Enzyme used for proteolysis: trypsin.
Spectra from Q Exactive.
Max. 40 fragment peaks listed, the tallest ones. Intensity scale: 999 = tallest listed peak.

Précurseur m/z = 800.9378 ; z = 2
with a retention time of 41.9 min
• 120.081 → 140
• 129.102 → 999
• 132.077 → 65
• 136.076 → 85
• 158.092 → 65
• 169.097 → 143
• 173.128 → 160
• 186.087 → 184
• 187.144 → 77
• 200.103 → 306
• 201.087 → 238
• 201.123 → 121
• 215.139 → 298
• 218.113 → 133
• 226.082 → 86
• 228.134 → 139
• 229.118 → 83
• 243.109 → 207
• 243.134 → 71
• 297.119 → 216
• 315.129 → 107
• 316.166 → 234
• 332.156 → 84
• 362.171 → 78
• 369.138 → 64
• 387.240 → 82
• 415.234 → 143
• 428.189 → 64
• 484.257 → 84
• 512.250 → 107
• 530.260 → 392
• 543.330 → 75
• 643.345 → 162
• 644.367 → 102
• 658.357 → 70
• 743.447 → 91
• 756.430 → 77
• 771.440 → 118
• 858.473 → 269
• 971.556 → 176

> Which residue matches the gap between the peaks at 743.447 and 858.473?
Peak-to-peak difference 115.026; matches aspartate (D), residue mass 115.027.

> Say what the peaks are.
218.113 [y2] | 332.156 [y3] | 201.123 [b2] | 743.447 [b7] | 858.473 [b8] | 971.556 [b9] | 200.103 [y2-H2O] | 201.087 [y2-NH3] | 315.129 [y3-NH3] | 173.128 [a2] | 316.166 [PAF internal] | 362.171 [FVD internal] | 415.234 [PAFV internal] | 428.189 [NANQ internal] | 530.260 [PAFVD internal] | 643.345 [PAFVDI internal] | 120.081 [imm F]

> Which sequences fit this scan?
1. SLKPAFVDIINANQA (confidence 99%)

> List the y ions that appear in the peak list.
y2 and y3.